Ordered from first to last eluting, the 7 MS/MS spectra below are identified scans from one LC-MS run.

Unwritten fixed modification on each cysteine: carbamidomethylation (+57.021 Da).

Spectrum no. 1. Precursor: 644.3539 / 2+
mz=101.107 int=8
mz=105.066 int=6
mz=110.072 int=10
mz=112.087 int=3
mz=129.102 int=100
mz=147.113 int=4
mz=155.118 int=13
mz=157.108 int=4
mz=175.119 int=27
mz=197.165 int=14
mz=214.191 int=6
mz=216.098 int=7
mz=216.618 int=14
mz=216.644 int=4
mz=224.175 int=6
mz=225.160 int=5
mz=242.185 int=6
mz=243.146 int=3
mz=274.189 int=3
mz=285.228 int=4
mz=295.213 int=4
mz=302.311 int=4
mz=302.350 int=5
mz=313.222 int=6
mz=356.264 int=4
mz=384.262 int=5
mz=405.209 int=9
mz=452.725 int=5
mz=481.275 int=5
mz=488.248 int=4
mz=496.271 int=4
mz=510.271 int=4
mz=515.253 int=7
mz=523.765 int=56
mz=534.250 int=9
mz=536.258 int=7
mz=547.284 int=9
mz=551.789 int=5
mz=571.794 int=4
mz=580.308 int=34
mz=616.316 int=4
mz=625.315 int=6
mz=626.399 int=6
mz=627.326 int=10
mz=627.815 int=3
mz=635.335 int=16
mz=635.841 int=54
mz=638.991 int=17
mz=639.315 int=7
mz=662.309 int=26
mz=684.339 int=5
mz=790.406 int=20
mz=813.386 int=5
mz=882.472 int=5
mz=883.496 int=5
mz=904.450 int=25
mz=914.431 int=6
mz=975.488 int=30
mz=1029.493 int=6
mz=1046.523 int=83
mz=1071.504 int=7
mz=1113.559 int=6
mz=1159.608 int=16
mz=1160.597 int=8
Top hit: KIAANKQETER
ID confidence: confident
Modified residues: none
Fragment annotation:
mz=101.107 int=8 a1
mz=105.066 int=6 ?
mz=110.072 int=10 ?
mz=112.087 int=3 Imm-R-NH3
mz=129.102 int=100 ?
mz=147.113 int=4 ?
mz=155.118 int=13 ?
mz=157.108 int=4 y1-H2O
mz=175.119 int=27 y1
mz=197.165 int=14 ?
mz=214.191 int=6 a2
mz=216.098 int=7 ?
mz=216.618 int=14 ?
mz=216.644 int=4 ?
mz=224.175 int=6 b2-H2O
mz=225.160 int=5 b2-NH3
mz=242.185 int=6 b2
mz=243.146 int=3 int NK
mz=274.189 int=3 ?
mz=285.228 int=4 a3
mz=295.213 int=4 b3-H2O
mz=302.311 int=4 ?
mz=302.350 int=5 ?
mz=313.222 int=6 b3
mz=356.264 int=4 a4
mz=384.262 int=5 b4
mz=405.209 int=9 y3
mz=452.725 int=5 y7^2+
mz=481.275 int=5 b5-NH3
mz=488.248 int=4 y8^2+
mz=496.271 int=4 ?
mz=510.271 int=4 ?
mz=515.253 int=7 y9-NH3^2+
mz=523.765 int=56 y9^2+
mz=534.250 int=9 y4
mz=536.258 int=7 ?
mz=547.284 int=9 ?
mz=551.789 int=5 ?
mz=571.794 int=4 y10-NH3^2+
mz=580.308 int=34 y10^2+
mz=616.316 int=4 ?
mz=625.315 int=6 ?
mz=626.399 int=6 b6
mz=627.326 int=10 ?
mz=627.815 int=3 ?
mz=635.335 int=16 ?
mz=635.841 int=54 precursor-NH3^2+
mz=638.991 int=17 ?
mz=639.315 int=7 ?
mz=662.309 int=26 y5
mz=684.339 int=5 ?
mz=790.406 int=20 y6
mz=813.386 int=5 ?
mz=882.472 int=5 ?
mz=883.496 int=5 b8
mz=904.450 int=25 y7
mz=914.431 int=6 ?
mz=975.488 int=30 y8
mz=1029.493 int=6 y9-NH3
mz=1046.523 int=83 y9
mz=1071.504 int=7 ?
mz=1113.559 int=6 ?
mz=1159.608 int=16 y10
mz=1160.597 int=8 ?

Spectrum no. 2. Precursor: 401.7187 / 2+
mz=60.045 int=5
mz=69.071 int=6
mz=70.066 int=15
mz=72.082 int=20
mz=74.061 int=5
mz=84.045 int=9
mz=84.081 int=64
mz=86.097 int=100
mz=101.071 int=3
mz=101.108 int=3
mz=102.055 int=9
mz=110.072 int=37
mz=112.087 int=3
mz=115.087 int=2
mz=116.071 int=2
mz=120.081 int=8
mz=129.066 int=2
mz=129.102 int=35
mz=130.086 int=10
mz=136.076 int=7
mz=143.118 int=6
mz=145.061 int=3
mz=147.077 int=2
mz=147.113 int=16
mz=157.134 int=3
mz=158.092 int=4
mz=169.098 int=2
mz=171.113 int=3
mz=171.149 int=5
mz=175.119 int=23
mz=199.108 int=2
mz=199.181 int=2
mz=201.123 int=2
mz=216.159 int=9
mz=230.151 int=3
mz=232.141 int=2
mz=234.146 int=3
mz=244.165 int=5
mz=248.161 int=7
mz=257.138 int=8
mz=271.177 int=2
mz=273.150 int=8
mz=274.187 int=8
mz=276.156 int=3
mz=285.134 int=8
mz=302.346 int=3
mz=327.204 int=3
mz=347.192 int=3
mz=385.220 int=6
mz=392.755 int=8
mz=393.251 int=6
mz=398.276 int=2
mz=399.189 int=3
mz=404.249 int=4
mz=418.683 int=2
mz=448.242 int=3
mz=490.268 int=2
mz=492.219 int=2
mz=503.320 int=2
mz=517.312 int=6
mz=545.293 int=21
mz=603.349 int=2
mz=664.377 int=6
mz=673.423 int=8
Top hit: SGIPTAEK
ID confidence: confident
Modified residues: none
Protein's organism: Giardia duodenalis
Fragment annotation:
mz=60.045 int=5 a1
mz=69.071 int=6 ?
mz=70.066 int=15 Imm-P
mz=72.082 int=20 ?
mz=74.061 int=5 Imm-T
mz=84.045 int=9 Imm-E-H2O
mz=84.081 int=64 Imm-K-NH3
mz=86.097 int=100 Imm-L/I
mz=101.071 int=3 ?
mz=101.108 int=3 Imm-K
mz=102.055 int=9 Imm-E
mz=110.072 int=37 ?
mz=112.087 int=3 ?
mz=115.087 int=2 ?
mz=116.071 int=2 ?
mz=120.081 int=8 ?
mz=129.066 int=2 ?
mz=129.102 int=35 y1-H2O
mz=130.086 int=10 y1-NH3
mz=136.076 int=7 ?
mz=143.118 int=6 ?
mz=145.061 int=3 b2
mz=147.077 int=2 ?
mz=147.113 int=16 y1
mz=157.134 int=3 ?
mz=158.092 int=4 ?
mz=169.098 int=2 ?
mz=171.113 int=3 ?
mz=171.149 int=5 ?
mz=175.119 int=23 ?
mz=199.108 int=2 ?
mz=199.181 int=2 ?
mz=201.123 int=2 ?
mz=216.159 int=9 ?
mz=230.151 int=3 a3
mz=232.141 int=2 ?
mz=234.146 int=3 ?
mz=244.165 int=5 ?
mz=248.161 int=7 ?
mz=257.138 int=8 ?
mz=271.177 int=2 ?
mz=273.150 int=8 y5^2+
mz=274.187 int=8 ?
mz=276.156 int=3 y2
mz=285.134 int=8 ?
mz=302.346 int=3 ?
mz=327.204 int=3 ?
mz=347.192 int=3 y3
mz=385.220 int=6 ?
mz=392.755 int=8 ?
mz=393.251 int=6 ?
mz=398.276 int=2 ?
mz=399.189 int=3 int PTAE
mz=404.249 int=4 ?
mz=418.683 int=2 ?
mz=448.242 int=3 y4
mz=490.268 int=2 ?
mz=492.219 int=2 ?
mz=503.320 int=2 ?
mz=517.312 int=6 ?
mz=545.293 int=21 y5
mz=603.349 int=2 ?
mz=664.377 int=6 ?
mz=673.423 int=8 ?
Probably co-isolated: KGLVGVTK, 2+, precursor 401.26. Ions: y2 248.161, b4 398.276, y4 404.249, y5 503.320, y7 673.423

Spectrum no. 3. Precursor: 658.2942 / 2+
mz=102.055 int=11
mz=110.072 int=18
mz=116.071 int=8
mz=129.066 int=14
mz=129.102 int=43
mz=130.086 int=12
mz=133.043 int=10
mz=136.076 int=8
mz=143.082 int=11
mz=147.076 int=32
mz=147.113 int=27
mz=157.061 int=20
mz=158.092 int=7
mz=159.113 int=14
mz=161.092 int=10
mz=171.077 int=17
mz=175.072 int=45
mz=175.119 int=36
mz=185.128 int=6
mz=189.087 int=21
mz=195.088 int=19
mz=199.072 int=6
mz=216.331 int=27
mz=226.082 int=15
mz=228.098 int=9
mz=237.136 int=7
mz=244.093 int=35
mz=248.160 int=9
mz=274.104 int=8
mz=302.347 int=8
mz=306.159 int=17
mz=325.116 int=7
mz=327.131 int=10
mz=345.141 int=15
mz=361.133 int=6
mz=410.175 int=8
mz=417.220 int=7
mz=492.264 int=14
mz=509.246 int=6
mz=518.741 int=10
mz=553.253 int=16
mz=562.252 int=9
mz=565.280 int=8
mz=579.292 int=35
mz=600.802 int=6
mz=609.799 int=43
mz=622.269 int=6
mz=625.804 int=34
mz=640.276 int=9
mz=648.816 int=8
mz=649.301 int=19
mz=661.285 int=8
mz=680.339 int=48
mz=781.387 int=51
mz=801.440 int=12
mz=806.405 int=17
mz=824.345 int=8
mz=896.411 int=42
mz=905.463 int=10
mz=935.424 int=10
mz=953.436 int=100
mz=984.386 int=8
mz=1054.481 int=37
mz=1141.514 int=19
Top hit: SSSTGDTTSSVMR
ID confidence: confident
Modified residues: none
Protein's organism: Giardia duodenalis
Fragment annotation:
mz=102.055 int=11 ?
mz=110.072 int=18 ?
mz=116.071 int=8 ?
mz=129.066 int=14 ?
mz=129.102 int=43 ?
mz=130.086 int=12 ?
mz=133.043 int=10 ?
mz=136.076 int=8 ?
mz=143.082 int=11 ?
mz=147.076 int=32 a2
mz=147.113 int=27 ?
mz=157.061 int=20 b2-H2O
mz=158.092 int=7 y1-NH3
mz=159.113 int=14 ?
mz=161.092 int=10 int ST-CO
mz=171.077 int=17 int ST-H2O
mz=175.072 int=45 b2
mz=175.119 int=36 y1
mz=185.128 int=6 ?
mz=189.087 int=21 int ST
mz=195.088 int=19 ?
mz=199.072 int=6 ?
mz=216.331 int=27 ?
mz=226.082 int=15 ?
mz=228.098 int=9 ?
mz=237.136 int=7 ?
mz=244.093 int=35 b3-H2O
mz=248.160 int=9 ?
mz=274.104 int=8 int TGD
mz=302.347 int=8 ?
mz=306.159 int=17 y2
mz=325.116 int=7 ?
mz=327.131 int=10 ?
mz=345.141 int=15 b4-H2O
mz=361.133 int=6 int STGD
mz=410.175 int=8 ?
mz=417.220 int=7 ?
mz=492.264 int=14 y4
mz=509.246 int=6 ?
mz=518.741 int=10 y10-H2O^2+
mz=553.253 int=16 ?
mz=562.252 int=9 y11-H2O^2+
mz=565.280 int=8 ?
mz=579.292 int=35 y5
mz=600.802 int=6 ?
mz=609.799 int=43 ?
mz=622.269 int=6 ?
mz=625.804 int=34 ?
mz=640.276 int=9 ?
mz=648.816 int=8 ?
mz=649.301 int=19 ?
mz=661.285 int=8 ?
mz=680.339 int=48 y6
mz=781.387 int=51 y7
mz=801.440 int=12 ?
mz=806.405 int=17 ?
mz=824.345 int=8 ?
mz=896.411 int=42 y8
mz=905.463 int=10 ?
mz=935.424 int=10 y9-H2O
mz=953.436 int=100 y9
mz=984.386 int=8 ?
mz=1054.481 int=37 y10
mz=1141.514 int=19 y11

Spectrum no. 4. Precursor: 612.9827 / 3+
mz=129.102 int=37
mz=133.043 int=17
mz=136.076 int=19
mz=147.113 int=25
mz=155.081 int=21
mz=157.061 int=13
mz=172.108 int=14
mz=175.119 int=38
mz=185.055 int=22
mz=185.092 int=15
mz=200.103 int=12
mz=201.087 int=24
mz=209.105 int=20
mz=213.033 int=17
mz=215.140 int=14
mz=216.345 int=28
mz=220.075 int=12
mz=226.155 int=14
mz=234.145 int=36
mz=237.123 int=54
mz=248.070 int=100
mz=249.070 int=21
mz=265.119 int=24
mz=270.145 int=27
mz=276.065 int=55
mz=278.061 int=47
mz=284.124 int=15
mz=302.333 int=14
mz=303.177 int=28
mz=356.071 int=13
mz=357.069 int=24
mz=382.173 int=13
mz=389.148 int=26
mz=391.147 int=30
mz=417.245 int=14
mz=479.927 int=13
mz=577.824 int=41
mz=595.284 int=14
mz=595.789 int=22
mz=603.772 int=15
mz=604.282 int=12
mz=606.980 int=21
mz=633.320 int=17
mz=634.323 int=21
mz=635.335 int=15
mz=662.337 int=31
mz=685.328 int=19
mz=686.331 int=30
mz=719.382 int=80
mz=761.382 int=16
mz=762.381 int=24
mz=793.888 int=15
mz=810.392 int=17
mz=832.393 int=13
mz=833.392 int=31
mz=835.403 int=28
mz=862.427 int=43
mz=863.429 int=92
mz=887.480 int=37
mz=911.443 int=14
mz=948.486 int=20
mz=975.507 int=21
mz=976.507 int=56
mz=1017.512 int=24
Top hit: QAAEPADGPLPKPTTESK
ID confidence: probable
Modified residues: none
Fragment annotation:
mz=129.102 int=37 y1-H2O
mz=133.043 int=17 ?
mz=136.076 int=19 ?
mz=147.113 int=25 y1
mz=155.081 int=21 ?
mz=157.061 int=13 ?
mz=172.108 int=14 a2
mz=175.119 int=38 ?
mz=185.055 int=22 ?
mz=185.092 int=15 ?
mz=200.103 int=12 b2
mz=201.087 int=24 ?
mz=209.105 int=20 ?
mz=213.033 int=17 ?
mz=215.140 int=14 ?
mz=216.345 int=28 ?
mz=220.075 int=12 ?
mz=226.155 int=14 ?
mz=234.145 int=36 y2
mz=237.123 int=54 ?
mz=248.070 int=100 ?
mz=249.070 int=21 ?
mz=265.119 int=24 ?
mz=270.145 int=27 ?
mz=276.065 int=55 ?
mz=278.061 int=47 ?
mz=284.124 int=15 ?
mz=302.333 int=14 ?
mz=303.177 int=28 ?
mz=356.071 int=13 ?
mz=357.069 int=24 ?
mz=382.173 int=13 b4-H2O
mz=389.148 int=26 ?
mz=391.147 int=30 ?
mz=417.245 int=14 ?
mz=479.927 int=13 ?
mz=577.824 int=41 y11^2+
mz=595.284 int=14 ?
mz=595.789 int=22 ?
mz=603.772 int=15 ?
mz=604.282 int=12 ?
mz=606.980 int=21 precursor-H2O^3+
mz=633.320 int=17 ?
mz=634.323 int=21 ?
mz=635.335 int=15 y12^2+
mz=662.337 int=31 y6
mz=685.328 int=19 ?
mz=686.331 int=30 ?
mz=719.382 int=80 y14^2+
mz=761.382 int=16 ?
mz=762.381 int=24 ?
mz=793.888 int=15 b16-NH3^2+
mz=810.392 int=17 ?
mz=832.393 int=13 ?
mz=833.392 int=31 ?
mz=835.403 int=28 ?
mz=862.427 int=43 ?
mz=863.429 int=92 ?
mz=887.480 int=37 y8
mz=911.443 int=14 ?
mz=948.486 int=20 ?
mz=975.507 int=21 ?
mz=976.507 int=56 ?
mz=1017.512 int=24 ?

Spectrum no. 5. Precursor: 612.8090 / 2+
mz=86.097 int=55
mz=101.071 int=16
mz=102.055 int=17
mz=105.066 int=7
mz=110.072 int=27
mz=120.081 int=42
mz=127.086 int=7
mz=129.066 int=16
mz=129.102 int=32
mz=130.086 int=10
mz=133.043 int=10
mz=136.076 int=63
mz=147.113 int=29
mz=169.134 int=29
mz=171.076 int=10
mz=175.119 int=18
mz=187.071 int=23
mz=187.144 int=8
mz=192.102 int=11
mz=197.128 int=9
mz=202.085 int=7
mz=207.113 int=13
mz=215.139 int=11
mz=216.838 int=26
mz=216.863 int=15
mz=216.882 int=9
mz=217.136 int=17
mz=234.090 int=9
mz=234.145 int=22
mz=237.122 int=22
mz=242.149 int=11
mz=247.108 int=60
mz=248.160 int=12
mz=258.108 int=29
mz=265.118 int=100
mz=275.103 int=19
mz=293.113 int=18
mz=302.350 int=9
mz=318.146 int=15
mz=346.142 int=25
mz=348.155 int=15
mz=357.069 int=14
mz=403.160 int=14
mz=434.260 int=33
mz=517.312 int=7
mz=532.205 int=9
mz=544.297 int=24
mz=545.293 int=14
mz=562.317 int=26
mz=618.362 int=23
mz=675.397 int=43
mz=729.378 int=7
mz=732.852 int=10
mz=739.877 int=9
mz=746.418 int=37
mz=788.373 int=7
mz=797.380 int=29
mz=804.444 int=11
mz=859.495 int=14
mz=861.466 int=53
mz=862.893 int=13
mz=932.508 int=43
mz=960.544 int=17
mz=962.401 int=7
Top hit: EYAGEIQSLSK
ID confidence: confident
Modified residues: none
Protein's organism: Giardia duodenalis
Fragment annotation:
mz=86.097 int=55 Imm-L/I
mz=101.071 int=16 Imm-Q
mz=102.055 int=17 a1
mz=105.066 int=7 ?
mz=110.072 int=27 ?
mz=120.081 int=42 ?
mz=127.086 int=7 ?
mz=129.066 int=16 int AG
mz=129.102 int=32 y1-H2O
mz=130.086 int=10 y1-NH3
mz=133.043 int=10 ?
mz=136.076 int=63 Imm-Y
mz=147.113 int=29 y1
mz=169.134 int=29 ?
mz=171.076 int=10 ?
mz=175.119 int=18 ?
mz=187.071 int=23 int GE
mz=187.144 int=8 ?
mz=192.102 int=11 ?
mz=197.128 int=9 ?
mz=202.085 int=7 ?
mz=207.113 int=13 ?
mz=215.139 int=11 ?
mz=216.838 int=26 ?
mz=216.863 int=15 ?
mz=216.882 int=9 ?
mz=217.136 int=17 ?
mz=234.090 int=9 ?
mz=234.145 int=22 y2
mz=237.122 int=22 ?
mz=242.149 int=11 int IQ
mz=247.108 int=60 ?
mz=248.160 int=12 ?
mz=258.108 int=29 int AGE
mz=265.118 int=100 a2
mz=275.103 int=19 b2-H2O
mz=293.113 int=18 b2
mz=302.350 int=9 ?
mz=318.146 int=15 ?
mz=346.142 int=25 b3-H2O
mz=348.155 int=15 ?
mz=357.069 int=14 ?
mz=403.160 int=14 b4-H2O
mz=434.260 int=33 y4
mz=517.312 int=7 ?
mz=532.205 int=9 b5-H2O
mz=544.297 int=24 ?
mz=545.293 int=14 y5-NH3
mz=562.317 int=26 y5
mz=618.362 int=23 ?
mz=675.397 int=43 y6
mz=729.378 int=7 ?
mz=732.852 int=10 ?
mz=739.877 int=9 ?
mz=746.418 int=37 ?
mz=788.373 int=7 ?
mz=797.380 int=29 ?
mz=804.444 int=11 y7
mz=859.495 int=14 ?
mz=861.466 int=53 y8
mz=862.893 int=13 ?
mz=932.508 int=43 y9
mz=960.544 int=17 ?
mz=962.401 int=7 ?

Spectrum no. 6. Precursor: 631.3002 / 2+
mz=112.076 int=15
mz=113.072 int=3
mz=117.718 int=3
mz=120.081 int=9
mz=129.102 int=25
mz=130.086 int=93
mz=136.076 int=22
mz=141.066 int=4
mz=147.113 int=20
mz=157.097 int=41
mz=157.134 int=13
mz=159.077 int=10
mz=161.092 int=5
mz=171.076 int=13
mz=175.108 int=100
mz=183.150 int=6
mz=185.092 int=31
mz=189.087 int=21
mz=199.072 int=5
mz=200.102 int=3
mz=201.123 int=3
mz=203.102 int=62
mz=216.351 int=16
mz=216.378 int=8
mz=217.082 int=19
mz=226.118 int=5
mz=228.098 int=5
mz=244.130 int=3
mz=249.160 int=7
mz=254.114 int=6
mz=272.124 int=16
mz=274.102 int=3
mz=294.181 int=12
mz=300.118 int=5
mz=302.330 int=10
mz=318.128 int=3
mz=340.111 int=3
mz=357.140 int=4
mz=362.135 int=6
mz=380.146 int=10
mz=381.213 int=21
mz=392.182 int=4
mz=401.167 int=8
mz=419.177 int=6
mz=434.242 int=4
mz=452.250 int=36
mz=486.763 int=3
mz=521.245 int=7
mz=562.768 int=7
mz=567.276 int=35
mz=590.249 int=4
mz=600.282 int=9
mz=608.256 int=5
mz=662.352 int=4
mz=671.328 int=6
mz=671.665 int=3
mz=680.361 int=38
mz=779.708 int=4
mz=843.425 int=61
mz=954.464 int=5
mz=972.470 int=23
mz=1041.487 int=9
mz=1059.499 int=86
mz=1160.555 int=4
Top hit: TTSEYLDASFK
ID confidence: confident
Modified residues: none
Fragment annotation:
mz=112.076 int=15 ?
mz=113.072 int=3 ?
mz=117.718 int=3 ?
mz=120.081 int=9 Imm-F
mz=129.102 int=25 y1-H2O
mz=130.086 int=93 y1-NH3
mz=136.076 int=22 Imm-Y
mz=141.066 int=4 int AS-H2O
mz=147.113 int=20 y1
mz=157.097 int=41 ?
mz=157.134 int=13 ?
mz=159.077 int=10 int AS
mz=161.092 int=5 int TS-CO
mz=171.076 int=13 int TS-H2O
mz=175.108 int=100 a2
mz=183.150 int=6 ?
mz=185.092 int=31 b2-H2O
mz=189.087 int=21 int TS
mz=199.072 int=5 int SE-H2O
mz=200.102 int=3 ?
mz=201.123 int=3 ?
mz=203.102 int=62 b2
mz=216.351 int=16 ?
mz=216.378 int=8 ?
mz=217.082 int=19 int SE
mz=226.118 int=5 ?
mz=228.098 int=5 ?
mz=244.130 int=3 ?
mz=249.160 int=7 ?
mz=254.114 int=6 ?
mz=272.124 int=16 b3-H2O
mz=274.102 int=3 int DAS
mz=294.181 int=12 y2
mz=300.118 int=5 int TSE-H2O
mz=302.330 int=10 ?
mz=318.128 int=3 int TSE
mz=340.111 int=3 ?
mz=357.140 int=4 ?
mz=362.135 int=6 int SEY-H2O
mz=380.146 int=10 int SEY
mz=381.213 int=21 y3
mz=392.182 int=4 int YLD
mz=401.167 int=8 b4-H2O
mz=419.177 int=6 b4
mz=434.242 int=4 y4-H2O
mz=452.250 int=36 y4
mz=486.763 int=3 ?
mz=521.245 int=7 y9-H2O^2+
mz=562.768 int=7 ?
mz=567.276 int=35 y5
mz=590.249 int=4 ?
mz=600.282 int=9 ?
mz=608.256 int=5 ?
mz=662.352 int=4 y6-H2O
mz=671.328 int=6 ?
mz=671.665 int=3 ?
mz=680.361 int=38 y6
mz=779.708 int=4 ?
mz=843.425 int=61 y7
mz=954.464 int=5 y8-H2O
mz=972.470 int=23 y8
mz=1041.487 int=9 y9-H2O
mz=1059.499 int=86 y9
mz=1160.555 int=4 y10

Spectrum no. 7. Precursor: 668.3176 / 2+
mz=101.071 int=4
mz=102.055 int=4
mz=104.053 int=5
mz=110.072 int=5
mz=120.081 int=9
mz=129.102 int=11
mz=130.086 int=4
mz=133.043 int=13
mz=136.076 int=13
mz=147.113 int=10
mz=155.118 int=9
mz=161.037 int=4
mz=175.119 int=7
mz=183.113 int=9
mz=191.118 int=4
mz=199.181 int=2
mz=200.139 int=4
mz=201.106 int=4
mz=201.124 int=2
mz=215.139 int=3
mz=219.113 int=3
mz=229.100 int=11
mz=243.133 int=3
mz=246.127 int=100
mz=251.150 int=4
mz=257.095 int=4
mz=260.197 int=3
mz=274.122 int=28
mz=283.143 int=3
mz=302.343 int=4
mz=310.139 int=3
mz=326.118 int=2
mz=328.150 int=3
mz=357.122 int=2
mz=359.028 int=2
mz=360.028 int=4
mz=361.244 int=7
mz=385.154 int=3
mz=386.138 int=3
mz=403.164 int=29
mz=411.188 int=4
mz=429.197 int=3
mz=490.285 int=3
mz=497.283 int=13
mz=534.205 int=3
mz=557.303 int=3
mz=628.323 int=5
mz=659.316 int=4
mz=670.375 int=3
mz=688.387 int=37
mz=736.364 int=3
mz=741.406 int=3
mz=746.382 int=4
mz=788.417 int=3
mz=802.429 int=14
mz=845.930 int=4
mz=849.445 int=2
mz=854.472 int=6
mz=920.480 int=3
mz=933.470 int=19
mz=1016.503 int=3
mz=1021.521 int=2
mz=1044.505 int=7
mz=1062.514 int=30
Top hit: CLEMNPTETLK
ID confidence: confident
Modified residues: only the fixed ones
Fragment annotation:
mz=101.071 int=4 ?
mz=102.055 int=4 Imm-E
mz=104.053 int=5 Imm-M
mz=110.072 int=5 ?
mz=120.081 int=9 ?
mz=129.102 int=11 y1-H2O
mz=130.086 int=4 y1-NH3
mz=133.043 int=13 a1
mz=136.076 int=13 ?
mz=147.113 int=10 y1
mz=155.118 int=9 ?
mz=161.037 int=4 ?
mz=175.119 int=7 ?
mz=183.113 int=9 ?
mz=191.118 int=4 ?
mz=199.181 int=2 ?
mz=200.139 int=4 ?
mz=201.106 int=4 ?
mz=201.124 int=2 ?
mz=215.139 int=3 int TL
mz=219.113 int=3 ?
mz=229.100 int=11 ?
mz=243.133 int=3 int LE
mz=246.127 int=100 a2
mz=251.150 int=4 ?
mz=257.095 int=4 ?
mz=260.197 int=3 y2
mz=274.122 int=28 b2
mz=283.143 int=3 ?
mz=302.343 int=4 ?
mz=310.139 int=3 int PTE-H2O
mz=326.118 int=2 ?
mz=328.150 int=3 int PTE
mz=357.122 int=2 ?
mz=359.028 int=2 ?
mz=360.028 int=4 ?
mz=361.244 int=7 y3
mz=385.154 int=3 b3-H2O
mz=386.138 int=3 ?
mz=403.164 int=29 b3
mz=411.188 int=4 ?
mz=429.197 int=3 int PTET
mz=490.285 int=3 y4
mz=497.283 int=13 ?
mz=534.205 int=3 b4
mz=557.303 int=3 ?
mz=628.323 int=5 ?
mz=659.316 int=4 precursor-H2O^2+
mz=670.375 int=3 y6-H2O
mz=688.387 int=37 y6
mz=736.364 int=3 ?
mz=741.406 int=3 ?
mz=746.382 int=4 ?
mz=788.417 int=3 ?
mz=802.429 int=14 y7
mz=845.930 int=4 ?
mz=849.445 int=2 ?
mz=854.472 int=6 ?
mz=920.480 int=3 ?
mz=933.470 int=19 y8
mz=1016.503 int=3 ?
mz=1021.521 int=2 ?
mz=1044.505 int=7 y9-H2O
mz=1062.514 int=30 y9

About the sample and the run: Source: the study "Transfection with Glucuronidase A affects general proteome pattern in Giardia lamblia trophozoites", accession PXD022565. The sample is from Giardia duodenalis assemblage B. The study tests how stable transfection with a plasmid expressing a foreign gene (E. coli glucuronidase A, GusA, with a puromycin resistance marker) changes the whole proteome of Giardia lamblia WBC6 trophozoites. Untransfected and GusA-transfected trophozoites were compared by label-free shotgun proteomics with three biological replicates each and three repeat injections. Sample conditions: strain: WBC6; material: trophozoites; genotype: wild type (untransfected); medium: modified TYI-S-33. Proteolytic enzyme: trypsin. Instrument = Q Exactive HF; fragmentation = HCD.